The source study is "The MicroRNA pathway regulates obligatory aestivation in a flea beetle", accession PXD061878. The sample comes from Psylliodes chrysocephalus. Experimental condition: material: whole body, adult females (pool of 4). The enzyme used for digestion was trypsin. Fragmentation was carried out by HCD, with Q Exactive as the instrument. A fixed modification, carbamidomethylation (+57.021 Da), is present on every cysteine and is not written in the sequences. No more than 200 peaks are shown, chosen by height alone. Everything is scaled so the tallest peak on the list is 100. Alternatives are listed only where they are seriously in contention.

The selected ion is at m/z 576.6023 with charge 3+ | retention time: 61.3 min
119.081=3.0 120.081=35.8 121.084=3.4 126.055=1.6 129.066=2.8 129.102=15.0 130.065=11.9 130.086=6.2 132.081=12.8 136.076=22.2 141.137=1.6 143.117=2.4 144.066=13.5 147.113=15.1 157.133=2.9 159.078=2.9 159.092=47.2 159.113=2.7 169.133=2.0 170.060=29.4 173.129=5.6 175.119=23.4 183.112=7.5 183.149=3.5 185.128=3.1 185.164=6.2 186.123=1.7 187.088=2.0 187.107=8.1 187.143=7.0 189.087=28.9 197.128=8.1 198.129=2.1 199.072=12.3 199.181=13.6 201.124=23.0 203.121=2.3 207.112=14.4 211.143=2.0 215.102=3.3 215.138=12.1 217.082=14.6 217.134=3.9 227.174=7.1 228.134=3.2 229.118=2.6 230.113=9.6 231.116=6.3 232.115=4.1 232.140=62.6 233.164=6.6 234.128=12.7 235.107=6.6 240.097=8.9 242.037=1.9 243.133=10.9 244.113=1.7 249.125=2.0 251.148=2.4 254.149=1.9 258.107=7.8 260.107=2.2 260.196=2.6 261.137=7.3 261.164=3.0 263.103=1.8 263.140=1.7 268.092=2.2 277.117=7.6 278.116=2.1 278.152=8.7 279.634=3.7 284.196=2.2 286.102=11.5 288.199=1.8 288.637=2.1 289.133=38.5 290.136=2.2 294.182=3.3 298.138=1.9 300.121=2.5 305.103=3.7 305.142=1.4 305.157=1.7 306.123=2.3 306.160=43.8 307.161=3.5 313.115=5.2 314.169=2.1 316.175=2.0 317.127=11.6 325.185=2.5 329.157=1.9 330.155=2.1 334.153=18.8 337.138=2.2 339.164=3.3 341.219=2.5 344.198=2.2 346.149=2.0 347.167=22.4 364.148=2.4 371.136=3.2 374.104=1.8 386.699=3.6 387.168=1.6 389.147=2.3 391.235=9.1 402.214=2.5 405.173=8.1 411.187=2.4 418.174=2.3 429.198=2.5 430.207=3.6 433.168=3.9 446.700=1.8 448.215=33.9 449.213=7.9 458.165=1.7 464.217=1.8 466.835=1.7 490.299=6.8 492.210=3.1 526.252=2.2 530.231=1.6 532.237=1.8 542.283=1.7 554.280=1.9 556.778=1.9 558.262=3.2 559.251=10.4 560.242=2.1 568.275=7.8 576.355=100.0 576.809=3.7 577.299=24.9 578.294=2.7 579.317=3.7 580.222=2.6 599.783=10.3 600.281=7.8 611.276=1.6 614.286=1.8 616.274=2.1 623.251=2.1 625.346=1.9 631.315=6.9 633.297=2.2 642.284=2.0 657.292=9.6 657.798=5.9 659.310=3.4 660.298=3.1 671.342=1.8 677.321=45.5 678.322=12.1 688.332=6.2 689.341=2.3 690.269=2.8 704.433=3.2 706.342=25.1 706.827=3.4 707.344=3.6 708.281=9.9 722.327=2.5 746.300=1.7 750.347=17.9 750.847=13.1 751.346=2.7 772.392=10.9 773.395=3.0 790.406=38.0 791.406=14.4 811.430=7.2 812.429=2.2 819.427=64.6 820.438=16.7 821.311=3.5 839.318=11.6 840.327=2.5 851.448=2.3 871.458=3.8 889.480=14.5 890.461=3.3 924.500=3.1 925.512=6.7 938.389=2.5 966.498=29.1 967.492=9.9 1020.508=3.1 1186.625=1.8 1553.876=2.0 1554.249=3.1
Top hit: DTSFEQMVLTQTN[Deamidated]GR
Conf.: 0.99
PTMs: deamidation on N13
Theoretical neutral mass: 1726.7832 Da
Precursor error: +1.1 ppm
Matched intensity: 30%
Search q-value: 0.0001
Organism: Psylliodes chrysocephalus
Observed mass: 1726.785 Da
What each peak is: 175.119: y1, 232.140: y2, 347.167: y3, 448.215: y4, 288.637: y5^2, 677.321: y6, 339.164: y6^2, 790.406: y7, 889.480: y8, 1020.508: y9, 217.082: b2, 580.222: b5, 708.281: b6, 839.318: b7, 938.389: b8, 329.157: y3-H2O, 430.207: y4-H2O, 558.262: y5-H2O, 559.251: y5-NH3, 279.634: y5-H2O^2, 659.310: y6-H2O, 660.298: y6-NH3, 330.155: y6-H2O^2, 772.392: y7-H2O, 386.699: y7-H2O^2, 871.458: y8-H2O, 199.072: b2-H2O, 286.102: b3-H2O, 433.168: b4-H2O, 690.269: b6-H2O, 821.311: b7-H2O, 189.087: a2, 344.198: int MVL, 364.148: int SFE, 371.136: int EQM-H2O, 389.147: int EQM, 492.210: int SFEQ, 120.081: imm F, 121.084: imm F+i, 678.322: y6+i, 773.395: y7-H2O+i, 791.406: y7+i, 840.327: b7+i